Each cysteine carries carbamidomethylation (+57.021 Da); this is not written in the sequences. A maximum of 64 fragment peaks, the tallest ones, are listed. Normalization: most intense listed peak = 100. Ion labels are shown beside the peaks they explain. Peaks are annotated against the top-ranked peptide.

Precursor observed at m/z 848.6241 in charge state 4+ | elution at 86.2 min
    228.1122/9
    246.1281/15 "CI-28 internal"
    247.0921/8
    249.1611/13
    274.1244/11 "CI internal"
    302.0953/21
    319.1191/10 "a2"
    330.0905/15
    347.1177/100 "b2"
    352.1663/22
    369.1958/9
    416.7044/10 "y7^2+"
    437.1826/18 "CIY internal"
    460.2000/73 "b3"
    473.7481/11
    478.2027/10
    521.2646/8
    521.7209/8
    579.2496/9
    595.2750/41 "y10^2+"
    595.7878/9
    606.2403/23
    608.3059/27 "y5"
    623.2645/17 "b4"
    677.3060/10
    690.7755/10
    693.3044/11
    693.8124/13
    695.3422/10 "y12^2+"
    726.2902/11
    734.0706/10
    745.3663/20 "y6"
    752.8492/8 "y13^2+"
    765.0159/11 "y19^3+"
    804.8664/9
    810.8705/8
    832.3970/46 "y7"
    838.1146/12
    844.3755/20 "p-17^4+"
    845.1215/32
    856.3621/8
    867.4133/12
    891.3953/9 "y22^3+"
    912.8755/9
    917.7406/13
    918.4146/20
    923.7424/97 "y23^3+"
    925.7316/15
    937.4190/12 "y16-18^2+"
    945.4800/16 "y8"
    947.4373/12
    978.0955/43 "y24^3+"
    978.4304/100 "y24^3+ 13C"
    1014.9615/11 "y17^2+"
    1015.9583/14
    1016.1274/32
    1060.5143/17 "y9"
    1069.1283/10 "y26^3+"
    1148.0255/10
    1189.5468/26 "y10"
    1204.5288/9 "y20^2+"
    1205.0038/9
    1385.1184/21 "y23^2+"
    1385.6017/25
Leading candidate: WCIYPTYDYTHCLNDSIEN(deam)ISHSLCTK [confident, 99%]
Calculated mass: 3390.4632 Da
Intensity explained: 63%
Bonds covered: 16 of 26
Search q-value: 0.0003
Observed mass: 3390.467 Da

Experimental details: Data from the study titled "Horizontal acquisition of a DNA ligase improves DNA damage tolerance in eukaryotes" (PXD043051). The sample analysed here came from Adineta vaga. Recorded for this sample: material: whole animal soluble protein extract. The protein sample was treated with trypsin for digestion. Acquisition was done on timsTOF Pro.